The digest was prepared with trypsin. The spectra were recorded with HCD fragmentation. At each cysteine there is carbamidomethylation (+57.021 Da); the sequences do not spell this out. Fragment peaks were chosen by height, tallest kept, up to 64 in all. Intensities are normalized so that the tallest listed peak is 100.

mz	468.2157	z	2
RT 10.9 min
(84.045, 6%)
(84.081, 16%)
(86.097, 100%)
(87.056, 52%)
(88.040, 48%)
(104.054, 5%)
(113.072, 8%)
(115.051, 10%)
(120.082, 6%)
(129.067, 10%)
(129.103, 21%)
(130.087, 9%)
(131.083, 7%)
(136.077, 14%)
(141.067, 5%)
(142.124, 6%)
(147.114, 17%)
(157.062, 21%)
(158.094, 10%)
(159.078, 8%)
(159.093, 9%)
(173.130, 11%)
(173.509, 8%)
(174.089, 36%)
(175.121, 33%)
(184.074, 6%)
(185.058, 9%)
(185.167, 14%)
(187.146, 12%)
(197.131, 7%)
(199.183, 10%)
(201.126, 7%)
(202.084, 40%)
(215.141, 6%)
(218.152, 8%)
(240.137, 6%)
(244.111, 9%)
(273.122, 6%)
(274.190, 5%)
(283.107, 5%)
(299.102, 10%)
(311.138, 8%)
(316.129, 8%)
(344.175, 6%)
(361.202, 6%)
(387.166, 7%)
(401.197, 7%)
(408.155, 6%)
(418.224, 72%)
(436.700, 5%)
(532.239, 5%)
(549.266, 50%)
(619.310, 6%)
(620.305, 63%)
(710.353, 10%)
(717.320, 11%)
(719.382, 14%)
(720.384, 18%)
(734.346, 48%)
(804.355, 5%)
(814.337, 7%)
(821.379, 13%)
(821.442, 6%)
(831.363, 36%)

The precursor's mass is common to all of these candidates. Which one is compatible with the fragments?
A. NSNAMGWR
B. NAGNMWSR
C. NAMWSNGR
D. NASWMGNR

NSNAMGWR, option A. Count the b and y ions that match: 10 for A, 2 for B, 2 for C and 3 for D.

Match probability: 99%
Interpreted peaks: y1 175.121, y2 361.202, y3 418.224, y4 549.266, y5 620.305, y6 734.346, y7 821.379, b2 202.084, b3 316.129, b4 387.166, y1-NH3 158.094, y2-NH3 344.175, y3-NH3 401.197, y4-NH3 532.239, y6-NH3 717.320, y7-NH3 804.355, b2-H2O 184.074, b2-NH3 185.058, b3-NH3 299.102, a1 87.056, a2 174.089, int(GW) 244.111, int(SNA) 273.122, imm. M 104.054, imm. W 159.093